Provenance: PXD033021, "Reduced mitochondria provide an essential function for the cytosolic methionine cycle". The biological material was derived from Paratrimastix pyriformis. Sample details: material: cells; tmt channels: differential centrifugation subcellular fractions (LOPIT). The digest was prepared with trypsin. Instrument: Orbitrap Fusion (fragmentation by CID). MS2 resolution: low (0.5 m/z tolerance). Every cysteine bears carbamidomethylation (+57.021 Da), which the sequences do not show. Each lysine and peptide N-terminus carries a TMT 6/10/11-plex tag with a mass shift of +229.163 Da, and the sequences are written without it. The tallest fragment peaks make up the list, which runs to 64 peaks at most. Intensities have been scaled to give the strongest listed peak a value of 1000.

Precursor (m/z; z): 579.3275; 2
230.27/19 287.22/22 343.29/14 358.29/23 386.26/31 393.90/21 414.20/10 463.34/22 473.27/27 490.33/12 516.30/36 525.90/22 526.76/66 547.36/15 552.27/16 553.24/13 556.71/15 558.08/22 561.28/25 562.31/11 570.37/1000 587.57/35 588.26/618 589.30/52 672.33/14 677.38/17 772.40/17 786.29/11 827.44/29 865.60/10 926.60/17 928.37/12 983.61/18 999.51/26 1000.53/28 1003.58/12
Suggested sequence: GVSDPAAVGR (confidence 0.99)
Modifications: only the fixed ones
Chemical formula: C46[13C]4H85N14[15N]O16
Theoretical neutral mass: 1156.6403 Da
Matched intensity: 33%
Backbone bonds with an ion: 4 of 9
Organism: Paratrimastix pyriformis
Measured neutral mass: 1156.640 Da
Residues whose order the peaks leave open: S3-D4, P5-A7, V8-R10
Ions assigned:
230.27/19(?) 287.22/22(b(1)) 343.29/14(?) 358.29/23(a(2)) 386.26/31(b(2)) 393.90/21(?) 414.20/10(?) 463.34/22(?) 473.27/27(?) 490.33/12(?) 516.30/36(?) 525.90/22(?) 526.76/66(?) 547.36/15(?) 552.27/16(?) 553.24/13(?) 556.71/15(?) 558.08/22(?) 561.28/25(?) 562.31/11(?) 570.37/1000(?) 587.57/35(?) 588.26/618(b(4)) 589.30/52(b(4) M+1) 672.33/14(?) 677.38/17(?) 772.40/17(?) 786.29/11(?) 827.44/29(b(7)) 865.60/10(?) 926.60/17(?) 928.37/12(?) 983.61/18(?) 999.51/26(?) 1000.53/28(?) 1003.58/12(?)